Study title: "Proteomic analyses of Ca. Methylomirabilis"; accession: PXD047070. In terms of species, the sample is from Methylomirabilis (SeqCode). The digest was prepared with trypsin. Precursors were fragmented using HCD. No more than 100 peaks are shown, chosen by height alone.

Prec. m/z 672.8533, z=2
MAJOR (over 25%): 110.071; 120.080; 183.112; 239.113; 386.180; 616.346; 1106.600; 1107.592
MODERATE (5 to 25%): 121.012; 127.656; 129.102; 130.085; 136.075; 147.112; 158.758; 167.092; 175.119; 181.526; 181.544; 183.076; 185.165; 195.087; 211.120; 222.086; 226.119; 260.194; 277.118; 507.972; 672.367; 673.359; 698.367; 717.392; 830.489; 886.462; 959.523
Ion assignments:
ion	m/z
imm. H	110.071
imm. F	120.080
y1-H2O	129.102
y1-NH3	130.085
y1	147.112
a2	211.120
PAG internal	226.119
b2	239.113
y2	260.194
FE internal	277.118
b3	386.180
y6	616.346
y7	717.392
y8	830.489
y9	959.523
y10	1106.600
ID: THFELTPAGMIK
Estimated probability: 0.99
Modifications: none
Calculated monoisotopic mass: 1343.6908 Da
Share of listed intensity explained: 56%
Cleavages seen: 7 of 11
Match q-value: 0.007
Measured neutral mass: 1343.692 Da
Cleavage: one end was not made by the enzyme